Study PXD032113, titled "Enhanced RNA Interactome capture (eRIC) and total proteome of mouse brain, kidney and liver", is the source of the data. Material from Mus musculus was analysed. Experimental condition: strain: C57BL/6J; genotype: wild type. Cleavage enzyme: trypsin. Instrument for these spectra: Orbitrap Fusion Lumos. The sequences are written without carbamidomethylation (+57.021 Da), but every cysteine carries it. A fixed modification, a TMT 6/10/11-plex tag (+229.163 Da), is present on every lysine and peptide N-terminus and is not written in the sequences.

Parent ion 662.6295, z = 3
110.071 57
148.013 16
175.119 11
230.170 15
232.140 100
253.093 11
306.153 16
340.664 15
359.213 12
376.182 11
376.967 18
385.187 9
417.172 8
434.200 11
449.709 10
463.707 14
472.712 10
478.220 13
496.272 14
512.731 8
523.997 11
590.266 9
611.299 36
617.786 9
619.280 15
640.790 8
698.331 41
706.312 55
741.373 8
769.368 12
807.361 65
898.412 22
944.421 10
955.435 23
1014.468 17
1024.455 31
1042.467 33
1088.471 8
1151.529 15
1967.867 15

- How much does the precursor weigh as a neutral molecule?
  It comes to 1984.867 Da, via (m/z − 1.00728) × 3.

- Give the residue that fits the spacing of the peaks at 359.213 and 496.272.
  Here the gap is 137.059, a match for histidine (H) with its residue mass of 137.059.

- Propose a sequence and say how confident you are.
  1) EHDSAEGSHTSGQSN(deam)GR	0.99

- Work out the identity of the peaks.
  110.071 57 immonium H
148.013 16 none
175.119 11 y1
230.170 15 whole tag
232.140 100 y2
253.093 11 internal HD
306.153 16 b3++
340.664 15 b4-H2O++
359.213 12 b1
376.182 11 b5-H2O++
376.967 18 none
385.187 9 b5++
417.172 8 y4-NH3
434.200 11 y4
449.709 10 b6++
463.707 14 y9-H2O++
472.712 10 y9++
478.220 13 b7++
496.272 14 b2
512.731 8 b8-H2O++
523.997 11 none
590.266 9 b9++
611.299 36 b3
617.786 9 none
619.280 15 y6
640.790 8 b10++
698.331 41 b4
706.312 55 y7
741.373 8 a5
769.368 12 b5
807.361 65 y8
898.412 22 b6
944.421 10 y9
955.435 23 b7
1014.468 17 a8
1024.455 31 b8-H2O
1042.467 33 b8
1088.471 8 y11
1151.529 15 none
1967.867 15 none

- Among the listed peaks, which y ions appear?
  y1, y2, y4, y6, y7, y8, y9 and y11.